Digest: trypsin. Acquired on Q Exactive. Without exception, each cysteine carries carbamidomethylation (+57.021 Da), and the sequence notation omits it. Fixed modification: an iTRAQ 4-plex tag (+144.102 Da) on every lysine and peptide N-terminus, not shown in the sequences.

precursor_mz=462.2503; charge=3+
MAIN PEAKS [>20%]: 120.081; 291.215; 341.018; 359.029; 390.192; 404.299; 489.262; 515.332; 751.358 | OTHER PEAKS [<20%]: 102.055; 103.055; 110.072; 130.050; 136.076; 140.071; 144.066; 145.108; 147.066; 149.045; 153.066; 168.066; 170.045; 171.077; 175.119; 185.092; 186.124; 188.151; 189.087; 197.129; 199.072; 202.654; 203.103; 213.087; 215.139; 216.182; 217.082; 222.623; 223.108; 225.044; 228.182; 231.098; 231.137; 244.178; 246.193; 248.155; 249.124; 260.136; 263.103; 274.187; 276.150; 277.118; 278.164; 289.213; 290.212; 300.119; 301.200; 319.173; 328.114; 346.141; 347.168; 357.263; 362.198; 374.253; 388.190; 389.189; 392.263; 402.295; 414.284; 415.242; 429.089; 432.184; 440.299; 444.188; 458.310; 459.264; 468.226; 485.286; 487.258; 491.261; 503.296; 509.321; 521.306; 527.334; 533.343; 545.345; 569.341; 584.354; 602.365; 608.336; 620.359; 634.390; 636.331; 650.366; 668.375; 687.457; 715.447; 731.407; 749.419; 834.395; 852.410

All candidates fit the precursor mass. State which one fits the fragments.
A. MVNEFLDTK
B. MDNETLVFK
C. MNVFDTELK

MNVFDTELK, labeled C.

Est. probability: 99%
Peak identities: 291.215: y1, 404.299: y2, 202.654: y2++, 533.343: y3, 634.390: y4, 749.419: y5, 276.150: b1, 390.192: b2, 489.262: b3, 636.331: b4, 751.358: b5, 852.410: b6, 274.187: y1-NH3, 515.332: y3-H2O, 731.407: y5-H2O, 834.395: b6-H2O, 248.155: a1, 362.198: a2, 608.336: a4, 189.087: internal-DT-CO, 199.072: internal-DT-H2O, 203.103: internal-TE-CO, 213.087: internal-TE-H2O, 217.082: internal-DT, 231.098: internal-TE, 263.103: internal-FD, 102.055: imm. E, 120.081: imm. F, 145.108: tag ion